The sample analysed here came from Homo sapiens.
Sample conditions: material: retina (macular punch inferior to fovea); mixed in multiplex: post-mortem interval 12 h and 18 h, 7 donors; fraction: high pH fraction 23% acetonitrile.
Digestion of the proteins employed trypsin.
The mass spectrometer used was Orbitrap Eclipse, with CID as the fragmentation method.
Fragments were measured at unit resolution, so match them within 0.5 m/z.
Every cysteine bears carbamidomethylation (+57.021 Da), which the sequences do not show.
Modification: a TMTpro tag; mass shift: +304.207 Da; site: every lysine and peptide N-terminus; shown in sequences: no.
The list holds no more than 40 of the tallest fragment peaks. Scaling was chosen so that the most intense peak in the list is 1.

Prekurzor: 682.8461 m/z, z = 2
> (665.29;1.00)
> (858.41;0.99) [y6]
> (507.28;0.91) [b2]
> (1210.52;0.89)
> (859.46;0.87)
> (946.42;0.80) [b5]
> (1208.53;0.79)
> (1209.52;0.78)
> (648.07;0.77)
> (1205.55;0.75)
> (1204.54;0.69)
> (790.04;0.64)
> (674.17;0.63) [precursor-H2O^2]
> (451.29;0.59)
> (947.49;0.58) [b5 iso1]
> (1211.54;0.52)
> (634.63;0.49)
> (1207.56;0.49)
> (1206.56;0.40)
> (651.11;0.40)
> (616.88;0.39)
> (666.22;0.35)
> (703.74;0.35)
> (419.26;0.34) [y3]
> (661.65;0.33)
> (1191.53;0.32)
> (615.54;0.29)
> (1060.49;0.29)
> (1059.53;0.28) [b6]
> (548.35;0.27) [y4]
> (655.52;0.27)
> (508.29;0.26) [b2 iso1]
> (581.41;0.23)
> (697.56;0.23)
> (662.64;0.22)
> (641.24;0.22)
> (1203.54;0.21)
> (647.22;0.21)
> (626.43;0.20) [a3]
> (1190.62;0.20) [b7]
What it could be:
  SDFYEIMR: 0.98
PTMs: only the fixed ones; Theoretical neutral mass: 1363.6767 Da; Precursor error: +0.7 ppm; Matched intensity: 28%; Backbone bonds with an ion: 5 of 7; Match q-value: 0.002; From protein: Patatin-like phospholipase domain-containing protein 6 (PNPLA6, Q8IY17); Position in protein: 610-617; Organism: Homo sapiens; Residues the ladder does not order: S1-D2, F3-Y4